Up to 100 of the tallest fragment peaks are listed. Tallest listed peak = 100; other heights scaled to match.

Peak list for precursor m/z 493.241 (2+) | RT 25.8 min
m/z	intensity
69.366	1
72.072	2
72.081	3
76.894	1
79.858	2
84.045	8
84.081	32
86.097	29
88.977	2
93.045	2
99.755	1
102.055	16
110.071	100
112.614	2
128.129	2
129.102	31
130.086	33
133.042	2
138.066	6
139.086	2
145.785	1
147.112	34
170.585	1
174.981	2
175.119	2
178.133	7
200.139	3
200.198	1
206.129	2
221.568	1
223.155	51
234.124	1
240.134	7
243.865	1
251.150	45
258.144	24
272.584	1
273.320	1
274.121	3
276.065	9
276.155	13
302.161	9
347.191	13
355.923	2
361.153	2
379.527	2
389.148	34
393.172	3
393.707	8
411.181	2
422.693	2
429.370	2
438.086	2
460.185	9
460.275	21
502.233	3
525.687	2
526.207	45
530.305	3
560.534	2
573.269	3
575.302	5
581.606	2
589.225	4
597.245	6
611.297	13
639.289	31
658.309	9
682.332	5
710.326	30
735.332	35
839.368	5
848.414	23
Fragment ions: 84.05 = immonium E-18 | 84.08 = immonium K-17 | 86.10 = immonium L/I | 102.06 = immonium E | 110.07 = immonium H | 129.10 = y1-18 | 130.09 = y1-17 | 133.04 = immonium C(cam) | 147.11 = y1 | 223.16 = a2 | 251.15 = b2 | 258.14 = y2-18 | 274.12 = internal LC[Carbamidomethyl] | 276.07 = internal C[Carbamidomethyl]D | 276.16 = y2 | 347.19 = y3 | 389.15 = internal LC[Carbamidomethyl]D | 393.17 = b3-18 | 411.18 = b3 | 460.19 = internal C[Carbamidomethyl]DLA | 460.28 = y4 | 502.23 = internal LC[Carbamidomethyl]DL | 526.21 = b4 | 575.30 = y5 | 611.30 = a5 | 639.29 = b5 | 682.33 = a6 | 710.33 = b6 | 735.33 = y6 | 839.37 = b7 | 848.41 = y7
ID: HLC[Carbamidomethyl]DLAEK (99%)
Bonds covered: 7 of 7 | Species: Schistosoma mansoni | Precursor neutral mass: 984.467 Da

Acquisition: In terms of species, the sample is from Schistosoma mansoni. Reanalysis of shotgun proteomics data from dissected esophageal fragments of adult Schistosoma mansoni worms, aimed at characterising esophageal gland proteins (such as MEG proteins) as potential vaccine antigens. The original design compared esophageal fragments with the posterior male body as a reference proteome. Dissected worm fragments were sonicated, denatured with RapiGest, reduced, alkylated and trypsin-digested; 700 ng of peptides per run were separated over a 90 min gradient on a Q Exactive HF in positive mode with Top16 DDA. The peptides result from digestion with trypsin. The instrument was Q Exactive HF.